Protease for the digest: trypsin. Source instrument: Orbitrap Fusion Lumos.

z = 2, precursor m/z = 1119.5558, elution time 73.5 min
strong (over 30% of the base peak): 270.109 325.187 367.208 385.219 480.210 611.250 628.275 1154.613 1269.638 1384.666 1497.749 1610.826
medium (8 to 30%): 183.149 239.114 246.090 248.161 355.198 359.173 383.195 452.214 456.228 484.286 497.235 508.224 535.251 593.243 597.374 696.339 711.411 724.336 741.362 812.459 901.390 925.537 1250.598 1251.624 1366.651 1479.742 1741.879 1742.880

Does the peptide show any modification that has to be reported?
Negative.

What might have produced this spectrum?
#1 DGPLNMILDDGGDLTNLVHTK	0.99

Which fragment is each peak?
239.114 → int(HT)
246.090 → int(NM)
248.161 → y2+
270.109 → b3+
325.187 → int(PLN)
355.198 → a4+
359.173 → int(LNM)
367.208 → y3-H2O+
383.195 → b4+
385.219 → y3+
456.228 → int(PLNM)
480.210 → b5-NH3+
484.286 → y4+
497.235 → b5+
597.374 → y5+
611.250 → b6-NH3+
628.275 → b6+
711.411 → y6+
724.336 → b7-NH3+
741.362 → b7+
812.459 → y7+
925.537 → y8+
1154.613 → y11+
1251.624 → y12-H2O+
1269.638 → y12+
1366.651 → y13-H2O+
1384.666 → y13+
1479.742 → y14-H2O+
1497.749 → y14+
1610.826 → y15+
1741.879 → y16+
1742.880 → y16+ isotope

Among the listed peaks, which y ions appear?
y2, y3, y4, y5, y6, y7, y8, y11, y12, y13, y14, y15 and y16.

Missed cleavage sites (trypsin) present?
No, none.